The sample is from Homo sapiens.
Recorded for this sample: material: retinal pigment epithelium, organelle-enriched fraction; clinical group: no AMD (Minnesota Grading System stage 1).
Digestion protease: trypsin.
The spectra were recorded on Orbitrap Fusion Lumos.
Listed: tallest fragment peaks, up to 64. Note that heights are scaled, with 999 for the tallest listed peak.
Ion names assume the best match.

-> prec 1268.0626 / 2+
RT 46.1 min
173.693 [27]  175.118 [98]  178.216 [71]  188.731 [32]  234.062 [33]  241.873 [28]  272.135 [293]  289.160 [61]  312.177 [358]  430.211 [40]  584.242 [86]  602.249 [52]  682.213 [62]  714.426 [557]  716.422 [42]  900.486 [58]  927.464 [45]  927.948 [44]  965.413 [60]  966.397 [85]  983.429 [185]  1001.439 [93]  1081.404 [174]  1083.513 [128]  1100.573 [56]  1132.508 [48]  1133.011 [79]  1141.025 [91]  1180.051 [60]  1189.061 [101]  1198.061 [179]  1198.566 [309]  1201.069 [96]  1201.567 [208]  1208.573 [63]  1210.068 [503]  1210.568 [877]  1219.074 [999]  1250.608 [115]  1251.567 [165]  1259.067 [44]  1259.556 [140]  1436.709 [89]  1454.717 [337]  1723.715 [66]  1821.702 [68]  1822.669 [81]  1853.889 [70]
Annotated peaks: y1 +R = 175.118, y7 = 714.426, y9 +AD = 900.486, y11 +AE = 1100.573, y15 = 1454.717, y19 = 1853.889, y19++ = 927.464, y23++ = 1132.508, b2 +RD = 272.135, b6 = 682.213, b10 = 1081.404, b18 = 1821.702, y15-H2O = 1436.709, y23-H3PO4++ = 1083.513, y24-H3PO4++ = 1141.025, b6-H3PO4 = 584.242, b10-H3PO4 = 983.429, b18-H3PO4 = 1723.715, parent-H3PO4++ = 1219.074, parent-H2O++ = 1259.067, parent-NH3++ = 1259.556, y23++ 13C = 1133.011
Suggested sequence: RDS(ph)AGDRAGDAPGEAEADGAGLQLR - 85%
Mods: phosphorylation on S3
Precursor error: -1.6 ppm
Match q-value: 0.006
Measured neutral mass: 2534.111 Da
Order not fixed by the main ion series: R1-D2, S3-D6, R7-D10, A11-E14, A15-E16, A17-D18, G19-L24